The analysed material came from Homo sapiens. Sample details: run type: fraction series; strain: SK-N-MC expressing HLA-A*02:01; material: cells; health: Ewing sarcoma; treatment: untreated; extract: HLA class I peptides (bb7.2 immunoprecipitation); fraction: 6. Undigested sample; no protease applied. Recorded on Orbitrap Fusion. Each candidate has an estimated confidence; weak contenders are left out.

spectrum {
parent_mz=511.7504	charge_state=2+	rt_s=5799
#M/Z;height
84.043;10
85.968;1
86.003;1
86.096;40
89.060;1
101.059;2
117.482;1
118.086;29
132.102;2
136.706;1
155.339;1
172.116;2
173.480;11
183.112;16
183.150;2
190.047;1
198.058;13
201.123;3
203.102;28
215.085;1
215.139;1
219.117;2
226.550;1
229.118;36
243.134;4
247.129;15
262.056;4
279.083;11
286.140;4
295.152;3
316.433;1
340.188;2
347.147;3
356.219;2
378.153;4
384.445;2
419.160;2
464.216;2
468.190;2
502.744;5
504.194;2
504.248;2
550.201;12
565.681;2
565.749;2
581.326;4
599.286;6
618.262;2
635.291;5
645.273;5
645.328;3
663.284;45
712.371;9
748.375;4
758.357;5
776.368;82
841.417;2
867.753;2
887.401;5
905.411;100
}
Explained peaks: 118.086 y1; 247.129 y2; 279.083 b2; 378.153 b3; 550.201 b5; 663.284 b6; 776.368 b7; 905.411 b8; 229.118 y2-H2O; 215.085 b2-CH4SO; 599.286 b6-CH4SO; 645.273 b6-H2O; 712.371 b7-CH4SO; 758.357 b7-H2O; 841.417 b8-CH4SO; 887.401 b8-H2O; 635.291 a6; 748.375 a7; 502.744 parent-H2O++; 215.139 int LE-CO; 243.134 int LE; 286.140 int GDL; 356.219 int LLE; 419.160 int M(ox)VGD; 84.043 immonium E-H2O; 86.096 immonium L/I
Leading candidate: MM(ox)VGDLLEV
Confidence: tentative
Close rivals: M(ox)MVGDLLEV, tentative
Source protein: Lysine-specific demethylase 5A (KDM5A, P29375)
Location: 1449-1457